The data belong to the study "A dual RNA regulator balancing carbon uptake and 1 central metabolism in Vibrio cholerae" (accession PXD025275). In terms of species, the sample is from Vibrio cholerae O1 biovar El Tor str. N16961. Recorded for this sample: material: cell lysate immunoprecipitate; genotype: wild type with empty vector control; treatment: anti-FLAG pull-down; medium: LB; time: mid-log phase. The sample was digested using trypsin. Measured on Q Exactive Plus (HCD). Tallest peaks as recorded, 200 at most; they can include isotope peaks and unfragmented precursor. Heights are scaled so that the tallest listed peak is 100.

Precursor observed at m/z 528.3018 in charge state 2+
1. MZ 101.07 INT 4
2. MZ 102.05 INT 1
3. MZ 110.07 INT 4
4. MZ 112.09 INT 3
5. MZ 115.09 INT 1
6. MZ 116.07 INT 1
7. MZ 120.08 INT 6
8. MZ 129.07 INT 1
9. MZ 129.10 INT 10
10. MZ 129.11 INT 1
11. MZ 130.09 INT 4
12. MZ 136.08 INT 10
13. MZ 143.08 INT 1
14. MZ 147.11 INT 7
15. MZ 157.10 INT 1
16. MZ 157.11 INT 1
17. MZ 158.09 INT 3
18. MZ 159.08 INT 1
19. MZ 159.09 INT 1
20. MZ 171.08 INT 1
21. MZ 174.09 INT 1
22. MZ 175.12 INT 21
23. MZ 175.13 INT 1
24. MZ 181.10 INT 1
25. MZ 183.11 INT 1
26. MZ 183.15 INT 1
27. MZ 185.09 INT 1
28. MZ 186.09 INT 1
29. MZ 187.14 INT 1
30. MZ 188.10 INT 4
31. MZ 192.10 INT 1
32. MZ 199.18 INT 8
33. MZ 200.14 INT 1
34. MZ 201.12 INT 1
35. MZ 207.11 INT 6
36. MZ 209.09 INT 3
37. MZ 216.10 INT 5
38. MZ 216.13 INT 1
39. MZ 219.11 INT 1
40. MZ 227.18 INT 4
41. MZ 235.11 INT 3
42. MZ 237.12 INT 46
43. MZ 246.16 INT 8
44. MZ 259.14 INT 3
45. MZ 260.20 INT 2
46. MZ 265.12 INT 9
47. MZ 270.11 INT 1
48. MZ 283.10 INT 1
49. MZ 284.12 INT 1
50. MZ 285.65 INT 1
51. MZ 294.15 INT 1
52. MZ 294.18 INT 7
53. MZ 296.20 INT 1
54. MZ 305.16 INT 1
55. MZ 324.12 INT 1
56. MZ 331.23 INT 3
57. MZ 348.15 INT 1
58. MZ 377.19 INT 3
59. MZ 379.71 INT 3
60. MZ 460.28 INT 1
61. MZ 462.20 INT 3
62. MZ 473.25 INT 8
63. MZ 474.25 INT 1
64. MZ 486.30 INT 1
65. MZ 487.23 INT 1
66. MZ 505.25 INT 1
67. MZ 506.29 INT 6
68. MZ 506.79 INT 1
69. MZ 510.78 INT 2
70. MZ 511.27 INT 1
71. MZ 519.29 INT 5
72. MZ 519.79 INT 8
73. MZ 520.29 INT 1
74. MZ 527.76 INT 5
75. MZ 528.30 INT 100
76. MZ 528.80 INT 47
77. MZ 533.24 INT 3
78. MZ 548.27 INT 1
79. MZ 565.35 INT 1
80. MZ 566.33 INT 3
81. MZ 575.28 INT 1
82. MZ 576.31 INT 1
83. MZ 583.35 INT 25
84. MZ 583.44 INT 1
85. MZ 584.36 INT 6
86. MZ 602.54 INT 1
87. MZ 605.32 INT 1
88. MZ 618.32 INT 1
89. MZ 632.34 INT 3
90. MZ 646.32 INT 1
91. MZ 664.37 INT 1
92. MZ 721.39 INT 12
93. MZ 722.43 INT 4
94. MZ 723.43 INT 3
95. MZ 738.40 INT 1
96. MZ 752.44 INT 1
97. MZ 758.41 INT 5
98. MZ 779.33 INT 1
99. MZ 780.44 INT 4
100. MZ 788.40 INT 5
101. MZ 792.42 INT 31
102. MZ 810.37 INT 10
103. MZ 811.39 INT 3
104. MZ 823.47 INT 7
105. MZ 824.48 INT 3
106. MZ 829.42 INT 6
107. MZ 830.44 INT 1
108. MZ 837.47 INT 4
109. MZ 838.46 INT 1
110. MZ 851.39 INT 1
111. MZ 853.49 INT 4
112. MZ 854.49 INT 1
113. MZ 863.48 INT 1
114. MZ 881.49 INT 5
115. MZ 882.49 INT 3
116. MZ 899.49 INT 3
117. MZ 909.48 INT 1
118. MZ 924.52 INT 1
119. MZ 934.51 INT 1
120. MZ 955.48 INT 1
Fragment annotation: 175.12 -> y1 +R; 486.30 -> y4 +PLT; 583.35 -> y5 +P; 216.10 -> b2 +NT; 473.25 -> b4 +TR; 237.12 -> b4++; 285.65 -> b5++ +P; 780.44 -> b7 +PL; 881.49 -> b8 +T; 157.11 -> y1-H2O; 158.09 -> y1-NH3; 259.14 -> y2-NH3; 565.35 -> y5-H2O; 566.33 -> y5-NH3; 722.43 -> y6-NH3; 823.47 -> y7-NH3; 924.52 -> y8-NH3; 863.48 -> b8-H2O; 188.10 -> a2; 752.44 -> a7; 853.49 -> a8; 519.29 -> precursor-H2O++; 519.79 -> precursor-NH3++; 528.30 -> precursor++; 112.09 -> imm. R-NH3; 474.25 -> b4 iso1; 520.29 -> precursor-NH3++ iso1; 528.80 -> precursor++ iso1; 584.36 -> y5 iso1; 723.43 -> y6-NH3 iso1; 824.48 -> y7-NH3 iso1; 854.49 -> a8 iso1; 882.49 -> b8 iso1
Top candidate: NTTRPPLTR (95%)
Modifications: none
Formula: C44H78N16O14
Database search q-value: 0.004
Residues whose order the peaks leave open: N1-T2, T3-R4, P6-L7